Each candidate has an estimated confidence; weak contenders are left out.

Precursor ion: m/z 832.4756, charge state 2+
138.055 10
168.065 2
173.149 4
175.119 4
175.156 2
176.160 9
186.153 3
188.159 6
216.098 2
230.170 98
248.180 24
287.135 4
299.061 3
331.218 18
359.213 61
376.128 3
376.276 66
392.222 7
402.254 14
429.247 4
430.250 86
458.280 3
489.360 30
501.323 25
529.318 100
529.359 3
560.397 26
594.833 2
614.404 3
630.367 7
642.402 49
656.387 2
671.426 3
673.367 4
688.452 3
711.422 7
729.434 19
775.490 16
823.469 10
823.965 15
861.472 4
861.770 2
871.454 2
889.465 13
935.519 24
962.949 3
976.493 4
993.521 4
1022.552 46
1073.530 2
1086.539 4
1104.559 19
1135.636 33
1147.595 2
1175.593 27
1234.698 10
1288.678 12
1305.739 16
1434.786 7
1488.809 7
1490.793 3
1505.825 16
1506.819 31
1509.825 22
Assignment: [TMT6plex]-EAVLSC[Carbamidomethyl]SQALK[TMT6plex] (0.99)
Calculated mass: 1662.9380 Da
Mass error: -0.8 ppm
Matched intensity: 82%
Bonds covered: 10 of 10
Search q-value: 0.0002
Order not shown by the fragments: none
Matched peaks:
  529.318 b3
  230.170 whole tag
  430.250 b2
  376.276 y1
  359.213 b1
  642.402 b4
  1022.552 y7
  1135.636 y8
  489.360 y2
  1175.593 b9
  560.397 y3
  501.323 a3
  935.519 y6
  1104.559 b8
  729.434 b5
  331.218 a1
  1305.739 y10
  775.490 y5
  823.965 parent-NH3^2+
  402.254 a2
  889.465 b6
  1288.678 b10
  1234.698 y9
  823.469 parent-H2O^2+
  711.422 b5-H2O
  861.472 a6
  1086.539 b8-H2O
  976.493 b7
  287.135 internal SQA
  688.452 y4
  671.426 y4-NH3
  614.404 a4
  376.128 internal C[Carbamidomethyl]SQ
  216.098 internal SQ
  871.454 b6-H2O
  1147.595 a9

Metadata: The sample analysed here came from Homo sapiens. Conditions of this sample: material: lung tissue; clinical group: never-smoker lung adenocarcinoma without EGFR or ALK alteration; extract: tryptic peptides, high-pH reversed-phase fraction, global proteome; fraction: 1. Cleaved with trypsin. Measured on Q Exactive (HCD).